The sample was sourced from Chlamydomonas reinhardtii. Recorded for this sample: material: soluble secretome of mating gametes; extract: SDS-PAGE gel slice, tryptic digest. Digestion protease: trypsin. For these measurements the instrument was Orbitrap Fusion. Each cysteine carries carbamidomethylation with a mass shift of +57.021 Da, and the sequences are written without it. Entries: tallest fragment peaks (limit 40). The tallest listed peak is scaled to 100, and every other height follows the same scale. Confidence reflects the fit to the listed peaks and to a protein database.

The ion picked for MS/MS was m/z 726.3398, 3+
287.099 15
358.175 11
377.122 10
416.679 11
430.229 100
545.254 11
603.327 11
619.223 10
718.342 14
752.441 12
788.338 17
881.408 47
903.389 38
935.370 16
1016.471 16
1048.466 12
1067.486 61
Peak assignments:
y4 430.229
y5 545.254
y7 788.338
y8 935.370
y9 1048.466
b9 903.389
b10 1016.471
Likeliest peptide: IADQM[Oxidation]EAGALILM[Oxidation]DQDPGEK - highly likely, 90%
Molecular formula: C90H149N23O35S2
Error: -2.4 ppm
Matched intensity: 51%
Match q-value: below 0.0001
Protein: Bifunctional lysine-specific demethylase and histidyl-hydroxylase (CHLRE_07g356600v5, A0A2K3DLP9)
Residues: 104-123
Taxon: Chlamydomonas reinhardtii
Precursor neutral mass: 2175.998 Da
Residues the ladder does not order: I1-A9, D14-Q15, P17-K20